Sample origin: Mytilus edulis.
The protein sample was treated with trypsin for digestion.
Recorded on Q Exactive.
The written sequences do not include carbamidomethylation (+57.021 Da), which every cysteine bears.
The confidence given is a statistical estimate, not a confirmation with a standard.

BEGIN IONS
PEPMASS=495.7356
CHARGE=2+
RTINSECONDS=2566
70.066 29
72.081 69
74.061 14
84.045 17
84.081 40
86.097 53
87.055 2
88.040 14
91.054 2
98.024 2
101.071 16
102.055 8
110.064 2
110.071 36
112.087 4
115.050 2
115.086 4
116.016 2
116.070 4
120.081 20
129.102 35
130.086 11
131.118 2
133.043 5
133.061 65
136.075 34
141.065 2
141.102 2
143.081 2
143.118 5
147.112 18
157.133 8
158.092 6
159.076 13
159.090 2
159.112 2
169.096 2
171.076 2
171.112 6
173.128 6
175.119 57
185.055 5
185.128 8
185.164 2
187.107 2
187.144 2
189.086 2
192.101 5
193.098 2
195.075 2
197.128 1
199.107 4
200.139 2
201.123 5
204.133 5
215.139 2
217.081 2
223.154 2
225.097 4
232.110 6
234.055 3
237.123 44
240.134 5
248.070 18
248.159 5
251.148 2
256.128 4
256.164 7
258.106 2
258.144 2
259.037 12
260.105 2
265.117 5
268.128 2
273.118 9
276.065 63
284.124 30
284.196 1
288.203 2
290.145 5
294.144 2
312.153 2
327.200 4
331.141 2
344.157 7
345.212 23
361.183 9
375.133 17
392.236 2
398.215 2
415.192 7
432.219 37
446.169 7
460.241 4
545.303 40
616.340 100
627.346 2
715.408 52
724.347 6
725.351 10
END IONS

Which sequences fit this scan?
DCVAIAADR (very strong)

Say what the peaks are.
immonium V at 72.081; immonium L/I at 86.097; a1+ at 88.040; immonium R-NH3 at 112.087; internal AA-CO at 115.086; immonium C(cam) at 133.043; internal AA at 143.081; internal VA-CO at 143.118; internal AI-CO at 157.133; y1-NH3+ at 158.092; internal VA at 171.112; y1+ at 175.119; internal AI at 185.128; internal CV-CO at 232.110; a2+ at 248.070; internal AIA at 256.164; internal AAD at 258.106; internal CV at 260.105; y2-NH3+ at 273.118; b2+ at 276.065; internal VAI at 284.196; y2+ at 290.145; internal AIAA at 327.200; internal CVA at 331.141; y3-NH3+ at 344.157; y3+ at 361.183; b3+ at 375.133; y4-NH3+ at 415.192; y4+ at 432.219; b4+ at 446.169; y5+ at 545.303; y6+ at 616.340; y7+ at 715.408

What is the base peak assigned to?
For m/z 616.340, the assignment is y6+: the last 6 residues (AIAADR), charge 1+.

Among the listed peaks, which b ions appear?
b2, b3 and b4.

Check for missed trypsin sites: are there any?
No, none.